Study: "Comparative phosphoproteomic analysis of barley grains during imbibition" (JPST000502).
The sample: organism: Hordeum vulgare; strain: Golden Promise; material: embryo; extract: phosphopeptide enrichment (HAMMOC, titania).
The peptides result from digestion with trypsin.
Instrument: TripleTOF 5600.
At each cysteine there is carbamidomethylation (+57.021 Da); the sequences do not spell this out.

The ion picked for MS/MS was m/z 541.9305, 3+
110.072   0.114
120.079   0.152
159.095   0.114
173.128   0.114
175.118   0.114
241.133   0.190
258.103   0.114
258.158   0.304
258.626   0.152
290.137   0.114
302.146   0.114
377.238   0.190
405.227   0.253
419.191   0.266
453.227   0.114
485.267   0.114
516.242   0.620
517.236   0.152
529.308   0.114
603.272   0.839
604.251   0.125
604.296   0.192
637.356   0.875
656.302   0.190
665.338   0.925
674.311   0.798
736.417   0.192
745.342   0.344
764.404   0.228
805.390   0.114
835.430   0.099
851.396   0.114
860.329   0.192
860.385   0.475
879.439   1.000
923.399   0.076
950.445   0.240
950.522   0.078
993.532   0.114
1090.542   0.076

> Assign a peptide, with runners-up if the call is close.
TRFPYVDAASPEDR
Match probability: 99%

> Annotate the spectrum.
120.079 is imm. F; 175.118 is y1; 241.133 is b2-NH3; 258.158 is b2; 258.626 is y4++; 302.146 is y5++; 405.227 is b3; 419.191 is y3; 516.242 is y4; 603.272 is y5; 656.302 is y6-H2O; 665.338 is b5; 674.311 is y6; 736.417 is a6; 745.342 is y7; 764.404 is b6; 860.385 is y8; 879.439 is b7; 1090.542 is b10-H2O